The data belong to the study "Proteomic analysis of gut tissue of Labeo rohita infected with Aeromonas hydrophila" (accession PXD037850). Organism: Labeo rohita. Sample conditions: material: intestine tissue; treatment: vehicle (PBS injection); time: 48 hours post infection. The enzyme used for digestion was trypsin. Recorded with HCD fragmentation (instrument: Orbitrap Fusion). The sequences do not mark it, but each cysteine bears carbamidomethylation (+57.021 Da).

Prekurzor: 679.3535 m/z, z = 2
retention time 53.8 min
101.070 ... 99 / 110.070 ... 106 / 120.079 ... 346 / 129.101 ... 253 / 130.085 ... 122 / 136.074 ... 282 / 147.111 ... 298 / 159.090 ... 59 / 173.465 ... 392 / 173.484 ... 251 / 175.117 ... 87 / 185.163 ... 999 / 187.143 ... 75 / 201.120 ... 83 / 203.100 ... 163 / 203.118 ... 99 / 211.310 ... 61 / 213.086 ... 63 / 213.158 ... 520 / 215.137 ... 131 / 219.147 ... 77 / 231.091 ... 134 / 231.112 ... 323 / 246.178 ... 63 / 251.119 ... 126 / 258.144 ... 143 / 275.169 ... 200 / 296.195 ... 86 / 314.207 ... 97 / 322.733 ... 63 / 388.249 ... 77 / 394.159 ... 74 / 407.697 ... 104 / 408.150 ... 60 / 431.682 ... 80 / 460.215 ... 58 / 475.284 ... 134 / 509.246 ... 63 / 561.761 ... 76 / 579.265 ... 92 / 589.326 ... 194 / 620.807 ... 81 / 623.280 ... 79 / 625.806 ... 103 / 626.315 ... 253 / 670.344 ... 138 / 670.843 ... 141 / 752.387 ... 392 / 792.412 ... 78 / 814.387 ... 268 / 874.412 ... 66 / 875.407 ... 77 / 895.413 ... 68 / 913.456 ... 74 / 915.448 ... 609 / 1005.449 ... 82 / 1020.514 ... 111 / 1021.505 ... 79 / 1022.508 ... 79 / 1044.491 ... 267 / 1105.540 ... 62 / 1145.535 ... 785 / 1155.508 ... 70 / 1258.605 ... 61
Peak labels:
mz,ion
147.111,y1
275.169,y2
388.249,y3
475.284,y4
589.326,y5
752.387,y6
915.448,y7
1044.491,y8
1145.535,y9
213.158,b2
314.207,b3
129.101,y1-H2O
130.085,y1-NH3
258.144,y2-NH3
620.807,y10-H2O++
296.195,b3-H2O
185.163,a2
670.344,precursor-H2O++
187.143,internal-LT-CO
201.120,internal-SI
215.137,internal-LT
394.159,internal-TEY
101.070,imm. Q
136.074,imm. Y
670.843,precursor-H2O++ 13C
Assignment: VLTEYYNSIQK
Chance of being right: 0.99
Also possible: n/a
Modified residues: none
Chemical formula: C62H96N14O20
Intensity explained: 58%
Backbone bonds with an ion: 9 of 10
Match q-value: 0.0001
Neutral mass: 1356.692 Da